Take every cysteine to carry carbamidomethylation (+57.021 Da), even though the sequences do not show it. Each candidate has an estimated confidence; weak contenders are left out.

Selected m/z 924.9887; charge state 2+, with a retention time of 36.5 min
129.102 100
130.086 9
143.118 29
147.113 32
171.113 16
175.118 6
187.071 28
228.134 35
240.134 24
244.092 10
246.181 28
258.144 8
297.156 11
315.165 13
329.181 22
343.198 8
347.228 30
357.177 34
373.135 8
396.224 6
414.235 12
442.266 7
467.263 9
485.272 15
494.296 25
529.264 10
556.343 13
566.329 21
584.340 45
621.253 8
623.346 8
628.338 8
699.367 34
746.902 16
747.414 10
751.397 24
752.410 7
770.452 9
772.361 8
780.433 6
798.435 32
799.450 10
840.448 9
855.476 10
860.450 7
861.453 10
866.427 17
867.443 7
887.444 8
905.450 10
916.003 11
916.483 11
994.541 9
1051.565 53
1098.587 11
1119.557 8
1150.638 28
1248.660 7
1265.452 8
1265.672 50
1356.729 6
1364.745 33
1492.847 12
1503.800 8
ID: GLGEKVDVGKDQEFTVK, near certain, 99%
Mods: none; Theoretical neutral mass: 1847.9629 Da; Error: -0.0 ppm; Share of listed intensity explained: 66%; Organism: Homo sapiens
Fragment ions:
m/z 129.102: y1-H2O
m/z 584.340: b6
m/z 228.134: b3
m/z 699.367: b7
m/z 357.177: b4
m/z 147.113: y1
m/z 798.435: b8
m/z 347.228: y3
m/z 143.118: a2
m/z 246.181: y2
m/z 187.071: int(GE)
m/z 494.296: y4
m/z 751.397: y6
m/z 240.134: int(EK-H2O)
m/z 329.181: a4
m/z 566.329: b6-H2O
m/z 866.427: y7
m/z 171.113: b2
m/z 746.902: y13^2+
m/z 485.272: b5
m/z 315.165: int(GEK)
m/z 556.343: a6
m/z 414.235: int(GEKV)
m/z 916.483: prec-NH3^2+
m/z 297.156: int(GEK-H2O)
m/z 1098.587: b11
m/z 244.092: int(DQ)
m/z 467.263: b5-H2O
m/z 130.086: y1-NH3
m/z 373.135: int(DQE)
m/z 343.198: int(KVD)
m/z 258.144: int(EK)
m/z 623.346: y5
m/z 442.266: int(KVDV)

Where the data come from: The sample is from Homo sapiens. Fragmented using HCD.